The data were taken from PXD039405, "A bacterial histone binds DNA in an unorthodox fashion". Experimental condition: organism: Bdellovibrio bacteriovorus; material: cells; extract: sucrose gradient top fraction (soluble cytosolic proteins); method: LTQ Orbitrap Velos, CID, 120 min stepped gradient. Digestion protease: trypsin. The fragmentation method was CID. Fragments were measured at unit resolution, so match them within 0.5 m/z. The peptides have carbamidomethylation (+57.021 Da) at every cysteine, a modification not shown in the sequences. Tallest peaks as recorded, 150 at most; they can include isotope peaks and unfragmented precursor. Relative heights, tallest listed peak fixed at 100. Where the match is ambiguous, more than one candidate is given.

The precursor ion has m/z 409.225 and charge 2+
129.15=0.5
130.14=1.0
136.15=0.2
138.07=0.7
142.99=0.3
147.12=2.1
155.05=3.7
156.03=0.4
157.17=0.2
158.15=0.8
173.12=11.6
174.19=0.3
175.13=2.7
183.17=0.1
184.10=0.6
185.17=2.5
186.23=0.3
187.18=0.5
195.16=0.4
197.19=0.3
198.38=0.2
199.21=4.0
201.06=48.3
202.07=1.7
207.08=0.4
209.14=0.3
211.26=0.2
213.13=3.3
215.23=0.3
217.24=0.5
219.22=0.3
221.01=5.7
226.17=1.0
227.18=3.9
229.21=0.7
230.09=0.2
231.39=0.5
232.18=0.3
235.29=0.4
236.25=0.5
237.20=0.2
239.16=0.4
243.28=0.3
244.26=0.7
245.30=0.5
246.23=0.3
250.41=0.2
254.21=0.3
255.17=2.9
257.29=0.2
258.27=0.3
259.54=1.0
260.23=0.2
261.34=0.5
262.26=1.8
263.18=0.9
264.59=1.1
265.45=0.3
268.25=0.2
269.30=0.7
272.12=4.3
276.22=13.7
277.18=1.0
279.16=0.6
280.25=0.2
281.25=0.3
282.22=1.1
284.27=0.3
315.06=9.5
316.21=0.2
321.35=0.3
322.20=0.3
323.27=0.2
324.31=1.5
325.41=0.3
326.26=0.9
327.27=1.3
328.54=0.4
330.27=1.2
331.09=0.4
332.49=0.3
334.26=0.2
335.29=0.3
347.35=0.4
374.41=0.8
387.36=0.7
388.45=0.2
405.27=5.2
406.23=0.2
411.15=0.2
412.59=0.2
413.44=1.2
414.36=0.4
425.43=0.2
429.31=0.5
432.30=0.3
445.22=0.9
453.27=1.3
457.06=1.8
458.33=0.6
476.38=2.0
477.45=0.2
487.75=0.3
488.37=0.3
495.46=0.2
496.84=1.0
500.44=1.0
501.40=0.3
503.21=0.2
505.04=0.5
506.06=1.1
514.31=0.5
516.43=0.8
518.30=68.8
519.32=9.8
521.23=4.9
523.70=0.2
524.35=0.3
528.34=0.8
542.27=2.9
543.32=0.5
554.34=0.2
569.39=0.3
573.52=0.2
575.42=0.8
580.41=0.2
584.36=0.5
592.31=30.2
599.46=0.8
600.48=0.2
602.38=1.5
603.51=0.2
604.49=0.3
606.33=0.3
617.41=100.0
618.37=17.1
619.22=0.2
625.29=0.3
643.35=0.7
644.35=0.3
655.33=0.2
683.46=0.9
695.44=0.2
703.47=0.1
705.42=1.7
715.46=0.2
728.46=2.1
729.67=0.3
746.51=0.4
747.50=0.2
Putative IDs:
#1 AEVIETR (near certain, 99%)
PTMs: none
Calculated monoisotopic mass: 816.4341 Da
Explained intensity: 67%
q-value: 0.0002
Fragment annotation:
m/z 617.41: y5
m/z 518.30: y4
m/z 201.06: b2
m/z 618.37: y5 isotope
m/z 276.22: y2
m/z 173.12: a2
m/z 519.32: y4 isotope
m/z 405.27: y3
m/z 272.12: a3
m/z 542.27: b5
m/z 175.13: y1
m/z 728.46: y6-18
m/z 543.32: b5 isotope
m/z 406.23: y3 isotope